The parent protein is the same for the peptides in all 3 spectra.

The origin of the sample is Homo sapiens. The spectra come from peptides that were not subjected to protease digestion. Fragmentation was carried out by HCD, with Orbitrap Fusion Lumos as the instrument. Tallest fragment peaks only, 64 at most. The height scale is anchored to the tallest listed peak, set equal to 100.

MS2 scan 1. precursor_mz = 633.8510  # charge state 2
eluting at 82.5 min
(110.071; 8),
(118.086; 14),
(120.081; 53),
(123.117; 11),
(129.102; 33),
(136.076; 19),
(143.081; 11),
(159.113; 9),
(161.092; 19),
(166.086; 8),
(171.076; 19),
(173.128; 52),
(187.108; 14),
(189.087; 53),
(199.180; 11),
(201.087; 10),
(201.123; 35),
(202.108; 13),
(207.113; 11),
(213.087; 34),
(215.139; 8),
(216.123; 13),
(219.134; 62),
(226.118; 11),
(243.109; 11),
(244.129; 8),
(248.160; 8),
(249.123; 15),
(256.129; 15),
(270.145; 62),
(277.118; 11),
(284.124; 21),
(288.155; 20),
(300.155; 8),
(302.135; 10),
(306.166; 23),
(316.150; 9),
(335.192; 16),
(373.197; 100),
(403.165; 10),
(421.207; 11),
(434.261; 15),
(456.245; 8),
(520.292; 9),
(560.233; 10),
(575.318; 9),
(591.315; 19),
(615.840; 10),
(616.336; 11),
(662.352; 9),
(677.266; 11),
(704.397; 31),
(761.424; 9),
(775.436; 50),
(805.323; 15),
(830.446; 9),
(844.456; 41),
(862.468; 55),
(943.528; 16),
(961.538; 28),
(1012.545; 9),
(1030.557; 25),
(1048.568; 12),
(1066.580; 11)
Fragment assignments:
ion	m/z
y1	118.086
Imm-F	120.081
SV-CO internal	159.113
ST-CO internal	161.092
ST-H2O internal	171.076
a2	173.128
SV internal	187.108
ST internal	189.087
b2	201.123
y2	219.134
DK internal	244.129
a3	288.155
y3	306.166
b3	316.150
b11(2+)	575.318
b5	591.315
b6	704.397
b7	775.436
b8-H2O	844.456
b8	862.468
b9-H2O	943.528
b9	961.538
b10-H2O	1030.557
b10	1048.568
y10	1066.580
Peptide call: SLDKFLASVSTV (confidence 0.99)

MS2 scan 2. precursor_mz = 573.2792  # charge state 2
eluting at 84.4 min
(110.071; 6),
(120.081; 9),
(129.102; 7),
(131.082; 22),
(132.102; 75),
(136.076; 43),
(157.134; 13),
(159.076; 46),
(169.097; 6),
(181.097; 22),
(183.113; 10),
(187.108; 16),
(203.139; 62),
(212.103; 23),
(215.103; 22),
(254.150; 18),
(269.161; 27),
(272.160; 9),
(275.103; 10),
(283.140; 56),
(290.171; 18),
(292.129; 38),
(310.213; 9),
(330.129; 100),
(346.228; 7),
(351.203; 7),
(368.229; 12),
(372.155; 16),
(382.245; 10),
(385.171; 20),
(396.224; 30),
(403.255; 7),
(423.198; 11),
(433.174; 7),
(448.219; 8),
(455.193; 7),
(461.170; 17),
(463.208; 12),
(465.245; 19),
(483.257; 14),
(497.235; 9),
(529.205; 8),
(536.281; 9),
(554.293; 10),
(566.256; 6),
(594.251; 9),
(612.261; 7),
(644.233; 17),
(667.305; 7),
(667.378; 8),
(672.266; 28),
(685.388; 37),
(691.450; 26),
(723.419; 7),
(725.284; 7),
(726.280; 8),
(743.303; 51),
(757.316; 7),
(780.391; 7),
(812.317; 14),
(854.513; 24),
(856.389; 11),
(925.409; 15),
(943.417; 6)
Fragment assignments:
ion	m/z
SA-CO internal	131.082
y1	132.102
SA internal	159.076
a2	187.108
y2	203.139
PN internal	212.103
b2	215.103
y3-H2O	272.160
PNA internal	283.140
y3	290.171
b3	330.129
PNAL internal	396.224
y4	403.255
a4	433.174
b4	461.170
PNALS internal	483.257
PNALSA internal	554.293
y7-H2O	667.378
b6	672.266
y7	685.388
b7-NH3	726.280
b7	743.303
b8	856.389
b9-H2O	925.409
b9	943.417
Peptide call: VDDMPNALSAL (confidence 0.99)
Apparently also in the isolation window: YQYPVIIHL, 2+, precursor 573.32. Ions: y2 269.161, b2 292.129, y3 382.245, b3 455.193, y6 691.450, y7 854.513

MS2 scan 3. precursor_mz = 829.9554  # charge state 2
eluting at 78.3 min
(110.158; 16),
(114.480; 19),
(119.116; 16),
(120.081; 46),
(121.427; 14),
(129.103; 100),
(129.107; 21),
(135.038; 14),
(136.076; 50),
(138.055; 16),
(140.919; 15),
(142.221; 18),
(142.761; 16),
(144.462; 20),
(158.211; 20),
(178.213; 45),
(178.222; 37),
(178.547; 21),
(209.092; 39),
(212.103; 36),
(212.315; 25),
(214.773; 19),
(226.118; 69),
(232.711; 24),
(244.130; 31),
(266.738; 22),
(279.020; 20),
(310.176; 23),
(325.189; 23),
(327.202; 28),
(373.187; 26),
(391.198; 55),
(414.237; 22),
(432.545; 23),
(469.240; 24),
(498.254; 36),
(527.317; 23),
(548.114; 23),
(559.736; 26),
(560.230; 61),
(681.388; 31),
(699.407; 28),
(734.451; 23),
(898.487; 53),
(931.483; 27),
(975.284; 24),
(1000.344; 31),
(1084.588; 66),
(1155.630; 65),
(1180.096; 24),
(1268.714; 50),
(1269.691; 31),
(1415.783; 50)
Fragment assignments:
ion	m/z
Imm-F	120.081
Imm-Y	136.076
b2-H2O	226.118
b2	244.130
y2	310.176
b3-H2O	373.187
b3	391.198
y4	498.254
y8	898.487
b9-H2O	931.483
y10	1084.588
y11	1155.630
y12	1268.714
y13	1415.783
Peptide call: DKFLASVSTVLTSKY (confidence 0.99)

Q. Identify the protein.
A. Hemoglobin subunit alpha (HBA1, P69905).

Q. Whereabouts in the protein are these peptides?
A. VDDMPNALSAL (74-84), SLDKFLASVSTV (125-136), DKFLASVSTVLTSKY (127-141).

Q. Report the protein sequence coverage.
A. They cover 20% of the protein, 28 of its 142 residues.